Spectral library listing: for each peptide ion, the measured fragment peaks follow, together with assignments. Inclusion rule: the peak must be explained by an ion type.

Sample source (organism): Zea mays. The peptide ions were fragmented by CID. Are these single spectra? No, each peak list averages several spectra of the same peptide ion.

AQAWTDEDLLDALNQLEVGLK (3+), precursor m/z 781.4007
271.136: 198 (b3), 317.211: 220 (y3), 416.280: 229 (y4), 457.213: 230 (b4), 461.145: 147 (internal-TDED), 545.321: 309 (y5), 558.259: 191 (b5), 658.403: 485 (y6), 673.283: 119 (b6), 786.460: 403 (y7)
802.330: 279 (b7), 900.502: 999 (y8), 917.349: 487 (b8), 1012.424: 113 (b9-H2O), 1013.583: 345 (y9), 1030.433: 411 (b9), 1084.625: 244 (y10), 1199.650: 256 (y11)
Probability: 99%

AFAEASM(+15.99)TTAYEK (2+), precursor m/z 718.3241
276.149: 89 (y2), 439.207: 128 (y3), 510.249: 279 (y4), 565.239: 118 (y10-NH3++), 611.293: 74 (y5), 686.308: 218 (p-CH4SO++), 712.336: 212 (y6), 713.352: 83 (y6 M+1), 859.378: 167 (y7), 926.386: 65 (b9)
946.404: 999 (y8), 953.451: 145 (y9-CH4SO), 1017.442: 744 (y9), 1082.475: 70 (y10-CH4SO), 1146.484: 330 (y10), 1217.519: 336 (y11)
Probability: 99%

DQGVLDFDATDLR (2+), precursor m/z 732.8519
244.088: 177 (b2), 288.197: 85 (y2), 301.108: 466 (b3), 372.181: 281 (a4), 385.199: 46 (internal-GVLD), 400.175: 262 (b4), 403.222: 47 (y3), 485.260: 81 (a5), 496.233: 49 (b5-NH3), 504.267: 65 (y4)
513.257: 160 (b5), 575.306: 232 (y5), 610.277: 29 (b6-H2O), 628.284: 41 (b6), 690.329: 295 (y6), 723.831: 30 (p-H2O++), 757.348: 43 (b7-H2O), 837.400: 461 (y7), 952.423: 758 (y8), 1065.505: 999 (y9)
1164.571: 68 (y10), 1221.596: 286 (y11)
Probability: 99%